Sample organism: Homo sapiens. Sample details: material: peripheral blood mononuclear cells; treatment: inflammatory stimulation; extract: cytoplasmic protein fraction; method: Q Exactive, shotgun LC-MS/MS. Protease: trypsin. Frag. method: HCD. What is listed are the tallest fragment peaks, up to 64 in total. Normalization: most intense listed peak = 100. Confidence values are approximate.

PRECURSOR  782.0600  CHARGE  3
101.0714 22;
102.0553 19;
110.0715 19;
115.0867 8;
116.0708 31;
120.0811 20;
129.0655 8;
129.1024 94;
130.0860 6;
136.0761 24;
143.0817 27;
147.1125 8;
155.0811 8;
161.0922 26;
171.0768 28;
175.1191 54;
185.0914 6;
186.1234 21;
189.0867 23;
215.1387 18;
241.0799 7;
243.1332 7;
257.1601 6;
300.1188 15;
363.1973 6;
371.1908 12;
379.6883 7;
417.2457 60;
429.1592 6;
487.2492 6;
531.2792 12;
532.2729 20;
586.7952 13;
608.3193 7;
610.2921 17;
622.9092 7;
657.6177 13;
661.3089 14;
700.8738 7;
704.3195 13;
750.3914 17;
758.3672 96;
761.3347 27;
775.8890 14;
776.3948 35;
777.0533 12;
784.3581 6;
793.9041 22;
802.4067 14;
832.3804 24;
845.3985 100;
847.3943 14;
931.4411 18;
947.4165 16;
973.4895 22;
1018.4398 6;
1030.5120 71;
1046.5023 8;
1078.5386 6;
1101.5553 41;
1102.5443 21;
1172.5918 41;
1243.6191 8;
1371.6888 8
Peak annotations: 845.3985 [y7]; 758.3672 [y6]; 1030.5120 [y9]; 417.2457 [y3]; 175.1191 [y1]; 1172.5918 [b10]; 1101.5553 [y10]; 776.3948 [prec-NH3+++]; 171.0768 [b2-H2O]; 143.0817 [internal AA]; 161.0922 [a2]; 189.0867 [b2]; 793.9041 [b15++]; 973.4895 [y8]; 101.0714 [imm. Q]; 186.1234 [internal GK]; 532.2729 [y4]; 102.0553 [imm. E]; 215.1387 [internal EL-CO]; 931.4411 [b8]; 750.3914 [b14++]; 300.1188 [b3-H2O]; 802.4067 [b7]; 661.3089 [y5]; 586.7952 [b10++]; 371.1908 [internal ELQ]; 129.0655 [internal AG]; 1371.6888 [b13]; 1243.6191 [b11]; 115.0867 [internal AA-CO]; 243.1332 [internal EL]; 379.6883 [y6++]; 185.0914 [internal SP]; 487.2492 [y8++]; 257.1601 [internal AGK]; 429.1592 [b4-H2O]; 1078.5386 [y19++]
Ranking: {"STEEARKELQAAGKSPEDLER": "firm"}
PTMs: none | Elemental formula: C96H162N30O38 | Precursor error: -3.6 ppm | Share of listed intensity explained: 67% | Order not fixed by the main ion series: S1-T2, E3-K7, L9-Q10, L19-E20